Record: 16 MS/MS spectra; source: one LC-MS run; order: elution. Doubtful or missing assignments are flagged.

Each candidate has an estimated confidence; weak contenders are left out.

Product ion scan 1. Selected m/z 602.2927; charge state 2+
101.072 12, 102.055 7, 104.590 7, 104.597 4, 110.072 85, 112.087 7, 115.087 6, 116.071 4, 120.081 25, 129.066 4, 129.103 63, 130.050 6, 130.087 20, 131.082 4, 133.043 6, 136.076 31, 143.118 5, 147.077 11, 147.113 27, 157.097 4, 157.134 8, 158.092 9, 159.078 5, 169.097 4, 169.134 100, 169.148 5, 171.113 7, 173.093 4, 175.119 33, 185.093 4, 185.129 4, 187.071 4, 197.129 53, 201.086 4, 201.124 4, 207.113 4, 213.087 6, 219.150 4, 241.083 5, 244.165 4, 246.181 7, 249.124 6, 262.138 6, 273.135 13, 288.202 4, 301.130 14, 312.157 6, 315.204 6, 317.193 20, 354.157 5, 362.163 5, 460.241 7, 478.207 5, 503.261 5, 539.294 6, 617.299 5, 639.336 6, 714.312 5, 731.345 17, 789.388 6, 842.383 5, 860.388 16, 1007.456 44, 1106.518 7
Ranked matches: unassigned

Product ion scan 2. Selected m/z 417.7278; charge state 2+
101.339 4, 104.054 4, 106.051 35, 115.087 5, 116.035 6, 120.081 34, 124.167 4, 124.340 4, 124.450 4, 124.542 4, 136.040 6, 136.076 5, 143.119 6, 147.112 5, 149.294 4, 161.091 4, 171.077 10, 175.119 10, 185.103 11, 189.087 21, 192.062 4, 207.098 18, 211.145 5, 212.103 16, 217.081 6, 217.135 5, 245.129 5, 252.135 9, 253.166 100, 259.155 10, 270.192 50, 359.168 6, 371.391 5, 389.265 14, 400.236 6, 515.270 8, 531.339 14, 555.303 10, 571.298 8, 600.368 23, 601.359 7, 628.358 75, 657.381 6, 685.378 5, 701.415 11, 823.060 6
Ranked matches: none found

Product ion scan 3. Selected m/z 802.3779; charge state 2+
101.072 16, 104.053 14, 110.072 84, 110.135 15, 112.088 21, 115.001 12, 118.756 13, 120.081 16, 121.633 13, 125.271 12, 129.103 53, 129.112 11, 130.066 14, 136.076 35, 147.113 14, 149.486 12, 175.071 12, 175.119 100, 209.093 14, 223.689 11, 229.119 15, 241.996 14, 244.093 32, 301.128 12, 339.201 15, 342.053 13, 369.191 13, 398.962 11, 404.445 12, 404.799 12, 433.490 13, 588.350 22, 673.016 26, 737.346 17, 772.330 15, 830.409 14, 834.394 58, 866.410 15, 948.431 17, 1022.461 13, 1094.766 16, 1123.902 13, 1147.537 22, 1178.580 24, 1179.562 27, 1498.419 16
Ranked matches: unidentified

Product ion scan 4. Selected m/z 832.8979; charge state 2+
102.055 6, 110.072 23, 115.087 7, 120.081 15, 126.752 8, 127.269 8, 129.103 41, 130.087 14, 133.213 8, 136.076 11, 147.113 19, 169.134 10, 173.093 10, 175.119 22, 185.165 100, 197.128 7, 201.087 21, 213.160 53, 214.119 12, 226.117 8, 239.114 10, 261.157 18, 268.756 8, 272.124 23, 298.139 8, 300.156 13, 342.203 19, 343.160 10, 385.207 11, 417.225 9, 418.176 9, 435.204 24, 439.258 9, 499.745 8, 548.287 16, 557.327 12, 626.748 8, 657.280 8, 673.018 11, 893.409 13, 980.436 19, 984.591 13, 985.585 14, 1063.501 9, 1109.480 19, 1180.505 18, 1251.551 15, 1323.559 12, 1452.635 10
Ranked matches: no confident match

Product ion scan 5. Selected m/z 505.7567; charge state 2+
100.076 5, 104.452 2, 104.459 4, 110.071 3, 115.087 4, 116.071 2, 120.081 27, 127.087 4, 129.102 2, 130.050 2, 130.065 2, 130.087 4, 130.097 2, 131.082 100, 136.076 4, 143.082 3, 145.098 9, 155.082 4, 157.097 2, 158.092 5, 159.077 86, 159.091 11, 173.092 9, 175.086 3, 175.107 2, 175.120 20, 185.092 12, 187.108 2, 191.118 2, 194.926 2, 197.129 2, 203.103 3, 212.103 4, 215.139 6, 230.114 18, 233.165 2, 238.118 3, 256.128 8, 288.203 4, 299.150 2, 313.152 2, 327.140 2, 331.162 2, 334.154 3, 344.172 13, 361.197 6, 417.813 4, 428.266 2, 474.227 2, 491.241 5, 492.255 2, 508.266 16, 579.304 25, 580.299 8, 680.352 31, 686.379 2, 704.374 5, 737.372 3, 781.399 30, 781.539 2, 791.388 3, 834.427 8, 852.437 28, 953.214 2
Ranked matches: unassigned

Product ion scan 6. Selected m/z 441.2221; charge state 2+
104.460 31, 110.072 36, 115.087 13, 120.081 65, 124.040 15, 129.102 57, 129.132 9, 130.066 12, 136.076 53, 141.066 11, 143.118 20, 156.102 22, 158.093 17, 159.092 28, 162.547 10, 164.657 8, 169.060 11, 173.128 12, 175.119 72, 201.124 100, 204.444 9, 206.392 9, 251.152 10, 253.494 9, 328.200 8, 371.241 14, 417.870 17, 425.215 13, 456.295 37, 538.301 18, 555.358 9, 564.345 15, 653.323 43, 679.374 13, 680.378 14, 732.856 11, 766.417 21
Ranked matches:
* DIDISYR (prob. 90%)
PTMs: none
Calculated mass: 880.4290 Da
Taxon: Bordetella bronchiseptica
Fragment annotation: 136.076: imm Y, 158.093: y(1)-NH3, 175.119: y(1), 201.124: a(2), 425.215: y(3), 538.301: y(4), 653.323: y(5), 766.417: y(6)

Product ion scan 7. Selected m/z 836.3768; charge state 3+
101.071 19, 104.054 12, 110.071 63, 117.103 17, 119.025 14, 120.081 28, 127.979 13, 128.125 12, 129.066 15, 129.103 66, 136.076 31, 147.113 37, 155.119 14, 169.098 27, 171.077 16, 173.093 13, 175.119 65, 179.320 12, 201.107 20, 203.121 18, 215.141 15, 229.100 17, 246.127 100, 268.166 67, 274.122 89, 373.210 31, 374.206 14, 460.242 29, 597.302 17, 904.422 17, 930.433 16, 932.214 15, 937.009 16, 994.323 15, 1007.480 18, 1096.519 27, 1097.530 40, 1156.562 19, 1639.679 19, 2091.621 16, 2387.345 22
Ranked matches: none found

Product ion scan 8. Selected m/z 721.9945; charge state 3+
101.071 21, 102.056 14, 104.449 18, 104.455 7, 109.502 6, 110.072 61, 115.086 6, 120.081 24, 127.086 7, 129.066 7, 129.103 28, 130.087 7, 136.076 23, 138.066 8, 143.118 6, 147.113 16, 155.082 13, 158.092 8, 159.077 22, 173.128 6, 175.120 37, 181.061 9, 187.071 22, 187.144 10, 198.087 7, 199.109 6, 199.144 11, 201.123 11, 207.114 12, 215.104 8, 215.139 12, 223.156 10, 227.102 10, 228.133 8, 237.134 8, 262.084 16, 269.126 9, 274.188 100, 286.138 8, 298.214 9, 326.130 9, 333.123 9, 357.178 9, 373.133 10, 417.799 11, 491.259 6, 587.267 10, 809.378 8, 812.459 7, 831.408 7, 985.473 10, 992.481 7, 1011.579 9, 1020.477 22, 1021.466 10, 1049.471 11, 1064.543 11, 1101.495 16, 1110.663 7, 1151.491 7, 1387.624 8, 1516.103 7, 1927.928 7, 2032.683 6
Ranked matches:
* DAEGMHVVTSDRFDTNDVR (prob. 60%)
* anything else (prob. 40%)
Fragment annotation: 102.056: imm E, 110.072: imm H, 120.081: imm F, 158.092: y(1)-NH3, 159.077: a(2), 175.120: y(1), 187.071: b(2), 274.188: y(2), 326.130: internal GMH, 373.133: b(4), 587.267: y(5)-NH3

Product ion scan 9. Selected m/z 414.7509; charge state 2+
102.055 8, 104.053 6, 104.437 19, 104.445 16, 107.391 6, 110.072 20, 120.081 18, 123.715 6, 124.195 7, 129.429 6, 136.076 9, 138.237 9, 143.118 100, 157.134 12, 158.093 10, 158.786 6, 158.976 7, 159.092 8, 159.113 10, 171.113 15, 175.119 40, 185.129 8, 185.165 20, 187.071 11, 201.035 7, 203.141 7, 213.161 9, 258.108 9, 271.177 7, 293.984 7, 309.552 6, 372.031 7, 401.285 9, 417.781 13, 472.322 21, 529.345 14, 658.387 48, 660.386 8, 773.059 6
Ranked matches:
* GLGEALLR (prob. 70%)
* anything else (prob. 30%)
Fragment annotation: 102.055: imm E, 143.118: a(2), 157.134: internal AL-CO, 158.093: y(1)-NH3, 171.113: b(2), 175.119: y(1), 185.129: internal AL, 187.071: internal GE, 258.108: internal GEA, 271.177: y(2)-NH3, 401.285: y(3), 472.322: y(4), 658.387: y(6)

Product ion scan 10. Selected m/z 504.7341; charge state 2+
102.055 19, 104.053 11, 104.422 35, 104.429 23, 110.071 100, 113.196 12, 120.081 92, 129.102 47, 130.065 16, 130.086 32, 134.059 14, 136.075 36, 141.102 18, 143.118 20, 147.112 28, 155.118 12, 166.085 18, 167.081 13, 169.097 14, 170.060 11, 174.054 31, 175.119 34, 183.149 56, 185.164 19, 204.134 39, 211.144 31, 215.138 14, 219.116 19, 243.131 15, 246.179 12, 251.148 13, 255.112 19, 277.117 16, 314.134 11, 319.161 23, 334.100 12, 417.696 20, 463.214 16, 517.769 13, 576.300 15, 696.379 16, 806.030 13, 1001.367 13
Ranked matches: none found

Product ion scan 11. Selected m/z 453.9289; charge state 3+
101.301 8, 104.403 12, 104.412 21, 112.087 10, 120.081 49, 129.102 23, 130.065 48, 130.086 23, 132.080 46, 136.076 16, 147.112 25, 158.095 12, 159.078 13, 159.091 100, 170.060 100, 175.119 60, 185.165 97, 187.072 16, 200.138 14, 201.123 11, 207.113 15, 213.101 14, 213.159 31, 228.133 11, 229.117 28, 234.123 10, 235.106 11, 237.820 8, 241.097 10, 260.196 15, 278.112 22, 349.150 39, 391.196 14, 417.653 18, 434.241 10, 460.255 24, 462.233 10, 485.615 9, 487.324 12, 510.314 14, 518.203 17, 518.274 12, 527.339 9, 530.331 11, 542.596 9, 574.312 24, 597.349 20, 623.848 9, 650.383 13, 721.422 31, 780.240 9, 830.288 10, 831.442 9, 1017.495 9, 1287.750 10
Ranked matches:
* IVLDASFSPVRR (prob. 90%)
PTMs: none
Calculated mass: 1358.7670 Da
Taxon: Bordetella bronchiseptica
Fragment annotation: 112.087: imm R-NH3, 120.081: imm F, 175.119: y(1), 185.165: a(2), 213.159: b(2), 460.255: y(8)^2, 510.314: y(4)-NH3, 527.339: y(4), 574.312: y(10)^2, 597.349: y(5)-NH3, 623.848: y(11)^2, 831.442: y(7)-NH3

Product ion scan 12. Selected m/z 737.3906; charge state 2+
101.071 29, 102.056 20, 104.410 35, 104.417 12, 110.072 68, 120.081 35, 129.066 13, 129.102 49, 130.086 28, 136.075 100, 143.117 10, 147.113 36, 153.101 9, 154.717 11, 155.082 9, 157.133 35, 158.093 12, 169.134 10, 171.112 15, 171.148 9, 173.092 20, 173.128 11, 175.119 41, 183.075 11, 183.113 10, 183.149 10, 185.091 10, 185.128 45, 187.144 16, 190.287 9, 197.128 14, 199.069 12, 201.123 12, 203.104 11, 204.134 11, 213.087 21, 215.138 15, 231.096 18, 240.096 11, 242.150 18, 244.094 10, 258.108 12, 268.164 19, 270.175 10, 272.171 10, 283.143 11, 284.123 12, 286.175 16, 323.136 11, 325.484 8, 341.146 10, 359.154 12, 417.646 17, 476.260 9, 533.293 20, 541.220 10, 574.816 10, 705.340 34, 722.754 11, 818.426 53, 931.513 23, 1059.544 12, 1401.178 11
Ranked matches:
* LATEQILGDEGSIK (prob. 98%)
PTMs: none
Calculated mass: 1472.7722 Da
Taxon: Bordetella bronchiseptica
Fragment annotation: 101.071: imm Q, 102.056: imm E, 129.102: y(1)-H2O, 130.086: y(1)-NH3, 147.113: y(1), 157.133: a(2), 185.128: b(2), 268.164: b(3)-H2O, 286.175: b(3), 341.146: internal TEQ-H2O, 359.154: internal TEQ, 533.293: y(5), 705.340: y(7), 818.426: y(8), 931.513: y(9)

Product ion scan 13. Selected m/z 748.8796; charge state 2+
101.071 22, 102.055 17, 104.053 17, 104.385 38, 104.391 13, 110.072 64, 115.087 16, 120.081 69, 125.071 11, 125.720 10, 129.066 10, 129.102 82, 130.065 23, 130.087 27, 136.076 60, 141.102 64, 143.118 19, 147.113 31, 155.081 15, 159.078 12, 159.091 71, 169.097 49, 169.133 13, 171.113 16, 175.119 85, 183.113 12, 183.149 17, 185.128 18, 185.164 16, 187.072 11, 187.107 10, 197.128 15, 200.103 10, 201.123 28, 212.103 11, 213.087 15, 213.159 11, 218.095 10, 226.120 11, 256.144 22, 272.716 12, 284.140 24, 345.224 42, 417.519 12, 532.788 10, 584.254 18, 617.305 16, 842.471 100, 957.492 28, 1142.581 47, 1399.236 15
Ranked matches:
* APWGQDPALTDAVR (prob. 90%)
PTMs: none
Calculated mass: 1495.7419 Da
Taxon: Bordetella bronchiseptica
Fragment annotation: 101.071: imm Q, 141.102: a(2), 159.091: imm W, 169.097: b(2), 175.119: y(1), 345.224: y(3), 842.471: y(8), 957.492: y(9), 1142.581: y(11)

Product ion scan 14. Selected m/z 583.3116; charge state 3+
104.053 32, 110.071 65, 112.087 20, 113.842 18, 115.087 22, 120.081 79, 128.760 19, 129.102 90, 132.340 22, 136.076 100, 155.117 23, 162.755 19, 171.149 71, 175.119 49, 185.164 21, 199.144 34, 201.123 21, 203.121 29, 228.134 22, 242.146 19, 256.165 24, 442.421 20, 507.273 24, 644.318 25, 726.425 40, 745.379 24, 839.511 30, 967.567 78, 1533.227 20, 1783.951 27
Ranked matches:
* KAEYLVDLATHFGQR (prob. 85%)
* anything else (prob. 15%)
PTMs: none
Calculated mass: 1746.9053 Da
Taxon: Bordetella bronchiseptica
Fragment annotation: 110.071: imm H, 112.087: imm R-NH3, 120.081: imm F, 136.076: imm Y, 175.119: y(1), 507.273: y(4), 644.318: y(5), 745.379: y(6)

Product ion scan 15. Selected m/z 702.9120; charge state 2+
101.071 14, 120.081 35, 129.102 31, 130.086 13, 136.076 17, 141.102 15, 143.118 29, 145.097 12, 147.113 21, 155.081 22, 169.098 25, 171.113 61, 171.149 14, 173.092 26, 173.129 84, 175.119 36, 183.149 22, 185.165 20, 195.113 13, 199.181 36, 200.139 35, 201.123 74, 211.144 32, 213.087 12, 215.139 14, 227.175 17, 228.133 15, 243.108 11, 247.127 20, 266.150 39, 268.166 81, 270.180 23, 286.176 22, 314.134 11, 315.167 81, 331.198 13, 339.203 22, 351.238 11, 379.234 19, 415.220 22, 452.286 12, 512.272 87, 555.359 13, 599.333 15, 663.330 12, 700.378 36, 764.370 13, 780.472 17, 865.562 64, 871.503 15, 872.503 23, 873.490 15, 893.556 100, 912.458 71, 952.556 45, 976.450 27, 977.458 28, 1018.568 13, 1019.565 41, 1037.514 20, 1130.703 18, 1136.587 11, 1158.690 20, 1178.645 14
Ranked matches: unknown

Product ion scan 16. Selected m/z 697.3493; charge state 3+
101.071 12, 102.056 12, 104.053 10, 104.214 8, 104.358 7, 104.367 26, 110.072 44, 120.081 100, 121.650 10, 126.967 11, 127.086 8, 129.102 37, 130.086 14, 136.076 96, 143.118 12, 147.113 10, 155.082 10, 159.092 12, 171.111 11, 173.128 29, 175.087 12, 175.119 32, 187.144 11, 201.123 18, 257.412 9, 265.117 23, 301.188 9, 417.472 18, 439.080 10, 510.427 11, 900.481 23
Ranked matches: no peptide assigned

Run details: The analysed material came from Bordetella bronchiseptica. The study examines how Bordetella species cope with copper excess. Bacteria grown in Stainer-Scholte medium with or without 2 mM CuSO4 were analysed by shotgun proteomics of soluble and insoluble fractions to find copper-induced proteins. Conditions of this sample: material: cells; medium: Stainer-Scholte medium. Digestion of the proteins employed trypsin. For these measurements the instrument was Q Exactive.